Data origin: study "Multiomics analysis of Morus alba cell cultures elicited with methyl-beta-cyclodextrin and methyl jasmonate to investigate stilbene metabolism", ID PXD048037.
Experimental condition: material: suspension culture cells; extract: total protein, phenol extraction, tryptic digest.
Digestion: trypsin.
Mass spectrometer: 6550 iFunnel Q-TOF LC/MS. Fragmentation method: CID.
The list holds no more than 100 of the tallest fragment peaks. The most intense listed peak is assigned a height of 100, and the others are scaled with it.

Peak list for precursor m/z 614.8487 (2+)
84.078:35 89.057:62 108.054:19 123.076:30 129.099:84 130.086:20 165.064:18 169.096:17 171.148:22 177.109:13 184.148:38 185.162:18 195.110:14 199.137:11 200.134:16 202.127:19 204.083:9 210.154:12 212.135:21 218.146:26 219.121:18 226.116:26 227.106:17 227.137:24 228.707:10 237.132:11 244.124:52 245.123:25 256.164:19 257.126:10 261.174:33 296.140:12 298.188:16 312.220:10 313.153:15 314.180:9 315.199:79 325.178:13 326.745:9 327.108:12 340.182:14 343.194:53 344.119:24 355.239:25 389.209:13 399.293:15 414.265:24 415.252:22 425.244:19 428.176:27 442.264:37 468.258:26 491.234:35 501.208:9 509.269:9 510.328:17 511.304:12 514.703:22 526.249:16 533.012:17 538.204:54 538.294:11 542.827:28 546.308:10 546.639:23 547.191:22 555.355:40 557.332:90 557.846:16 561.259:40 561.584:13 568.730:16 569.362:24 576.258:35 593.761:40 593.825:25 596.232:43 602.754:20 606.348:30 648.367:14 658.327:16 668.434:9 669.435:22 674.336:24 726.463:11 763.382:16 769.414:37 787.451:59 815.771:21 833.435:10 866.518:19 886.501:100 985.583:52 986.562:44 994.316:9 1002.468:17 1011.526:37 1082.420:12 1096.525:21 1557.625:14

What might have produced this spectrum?
* DKVVILGDGNAK, 0.99

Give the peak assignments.
y1-17 (130.086), y2 (218.146), b2-18 (226.116), b2-17 (227.106), b2 (244.124), y3-18 (314.180), a3 (315.199), b3 (343.194), internal GDGN (344.119), y4 (389.209), b4-17 (425.244), b4 (442.264), b5 (555.355), y11^2 (557.332), y6 (561.259), b6 (668.434), y7 (674.336), y8-18 (769.414), y9 (886.501), y10 (985.583), b10 (1011.526)

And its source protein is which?
NmrA-like domain-containing protein (L484_018564, W9QRT5, Morus notabilis), residues 276 to 287.

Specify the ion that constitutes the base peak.
Ion: y9. m/z: 886.501. Corresponds to the last 9 residues (VILGDGNAK), charge 1+.